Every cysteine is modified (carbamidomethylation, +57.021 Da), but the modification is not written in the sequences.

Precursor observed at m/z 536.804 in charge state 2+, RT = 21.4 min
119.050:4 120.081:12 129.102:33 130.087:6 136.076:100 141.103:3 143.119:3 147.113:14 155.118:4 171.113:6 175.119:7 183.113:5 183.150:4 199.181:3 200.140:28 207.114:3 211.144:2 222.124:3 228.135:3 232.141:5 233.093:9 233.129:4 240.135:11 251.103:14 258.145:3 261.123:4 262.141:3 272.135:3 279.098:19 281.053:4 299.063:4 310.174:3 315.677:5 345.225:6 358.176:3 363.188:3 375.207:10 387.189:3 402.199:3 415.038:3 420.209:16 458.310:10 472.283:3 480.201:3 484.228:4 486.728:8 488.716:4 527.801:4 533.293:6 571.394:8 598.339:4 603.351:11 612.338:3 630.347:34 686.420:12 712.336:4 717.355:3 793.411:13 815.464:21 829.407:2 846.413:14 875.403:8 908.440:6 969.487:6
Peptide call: EKEDIILGR, probability 0.99
PTMs: none | Formula: C46H81N13O16 | Precursor neutral mass: 1071.593 Da
Peaks accounted for: y1 175.119, y2 232.141, b2-H2O 240.135, b2 258.145, y3 345.225, b3 387.189, y4 458.310, y8++ 472.283, precursor-H2O++ 527.801, y5 571.394, y6 686.420, y7 815.464

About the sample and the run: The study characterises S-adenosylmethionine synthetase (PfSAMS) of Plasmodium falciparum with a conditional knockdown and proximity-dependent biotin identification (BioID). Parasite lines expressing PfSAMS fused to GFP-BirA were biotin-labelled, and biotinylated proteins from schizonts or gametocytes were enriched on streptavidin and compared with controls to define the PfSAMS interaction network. Recorded for this sample: organism: Plasmodium falciparum; strain: NF54; extract: streptavidin pull-down of biotinylated proteins; method: nanoLC-MS/MS Orbitrap Exploris 480 DDA positive mode. Protein cleavage by trypsin. Ions fragmented via HCD.